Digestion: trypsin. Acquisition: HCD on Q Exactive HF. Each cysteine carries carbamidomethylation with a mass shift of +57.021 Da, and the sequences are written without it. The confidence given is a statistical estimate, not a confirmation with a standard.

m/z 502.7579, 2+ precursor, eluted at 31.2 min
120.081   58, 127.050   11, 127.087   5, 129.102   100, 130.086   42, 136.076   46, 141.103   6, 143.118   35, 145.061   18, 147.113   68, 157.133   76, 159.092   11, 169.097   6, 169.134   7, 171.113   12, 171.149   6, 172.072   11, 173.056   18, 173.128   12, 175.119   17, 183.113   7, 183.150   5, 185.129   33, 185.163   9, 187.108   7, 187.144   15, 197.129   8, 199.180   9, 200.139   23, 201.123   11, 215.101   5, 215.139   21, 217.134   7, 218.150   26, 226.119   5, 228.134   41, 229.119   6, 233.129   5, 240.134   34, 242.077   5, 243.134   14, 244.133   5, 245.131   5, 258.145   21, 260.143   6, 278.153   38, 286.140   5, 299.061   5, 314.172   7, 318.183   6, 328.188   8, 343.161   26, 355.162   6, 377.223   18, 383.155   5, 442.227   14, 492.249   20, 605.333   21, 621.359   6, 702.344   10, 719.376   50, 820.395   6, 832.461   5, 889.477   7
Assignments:
y1 147.113
y2 278.153
y3 377.223
y4 492.249
y5 605.333
y6 719.376
y7 832.461
y8 889.477
b2 173.056
b3 286.140
y1-H2O 129.102
y1-NH3 130.086
y2-H2O 260.143
y6-NH3 702.344
b4-NH3 383.155
a2 145.061
a3 258.145
internal-LDV 328.188
internal-NLD 343.161
internal-NLDV 442.227
Assignment: N(+0.98)GINLDVMK, probability 98%
Molecular formula: C42H73N11O15S | Calculated mass: 1003.5008 Da | Error: +0.4 ppm | Intensity explained: 43% | Bonds covered: 8 of 8 | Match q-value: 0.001